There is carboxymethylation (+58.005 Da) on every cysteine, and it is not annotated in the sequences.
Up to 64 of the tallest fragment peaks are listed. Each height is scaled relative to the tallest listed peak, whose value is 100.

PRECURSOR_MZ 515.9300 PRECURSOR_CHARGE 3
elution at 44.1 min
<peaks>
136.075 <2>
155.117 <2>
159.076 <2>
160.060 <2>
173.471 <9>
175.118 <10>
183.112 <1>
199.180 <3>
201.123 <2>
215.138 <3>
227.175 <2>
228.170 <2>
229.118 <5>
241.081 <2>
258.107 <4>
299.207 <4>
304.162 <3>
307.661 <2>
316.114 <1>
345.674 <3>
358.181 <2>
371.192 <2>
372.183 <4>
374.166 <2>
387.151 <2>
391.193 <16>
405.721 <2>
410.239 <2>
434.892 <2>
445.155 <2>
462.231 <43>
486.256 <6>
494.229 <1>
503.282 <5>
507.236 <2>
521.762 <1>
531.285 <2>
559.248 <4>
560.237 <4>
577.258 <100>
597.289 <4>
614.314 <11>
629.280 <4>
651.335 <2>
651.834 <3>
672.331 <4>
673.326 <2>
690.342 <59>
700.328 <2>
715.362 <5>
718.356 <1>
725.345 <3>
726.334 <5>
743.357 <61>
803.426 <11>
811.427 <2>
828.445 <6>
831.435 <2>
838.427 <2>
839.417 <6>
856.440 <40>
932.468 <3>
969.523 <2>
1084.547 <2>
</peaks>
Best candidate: EELNKELVQ(deam)ASER [probable]
Chemical formula: C64H108N18O26 | Calculated mass: 1544.7682 Da | Precursor mass error: -0.0 ppm | Bonds covered: 7 of 12 | Measured neutral mass: 1544.768 Da | Order not shown by the fragments: E1-K5, V8-Q9
Annotation: 175.12: y1 +R; 304.16: y2 +E; 391.19: y3 +S; 462.23: y4 +A; 690.34: y6 +VQ(deam); 345.67: y6^2; 803.43: y7 +L; 932.47: y8 +E; 614.31: b5; 307.66: b5^2; 743.36: b6 +E; 856.44: b7 +L; 1084.55: b9 +VQ(deam); 374.17: y3-17; 672.33: y6-18; 241.08: b2-18; 597.29: b5-17; 725.35: b6-18; 726.33: b6-17; 838.43: b7-18; 839.42: b7-17; 715.36: a6; 828.45: a7; 159.08: internal AS; 201.12: internal VQ(deam)-28; 229.12: internal VQ(deam)

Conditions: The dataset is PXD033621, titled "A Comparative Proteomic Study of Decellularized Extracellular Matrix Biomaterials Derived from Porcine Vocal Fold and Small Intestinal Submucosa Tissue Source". Biological source: Sus scrofa. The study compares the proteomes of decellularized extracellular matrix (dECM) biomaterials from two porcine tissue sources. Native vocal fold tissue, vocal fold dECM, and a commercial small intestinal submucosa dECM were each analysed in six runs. Conditions of this sample: material: vocal fold; treatment: native (not decellularized). Digestion: trypsin. Acquisition was done on Orbitrap Fusion.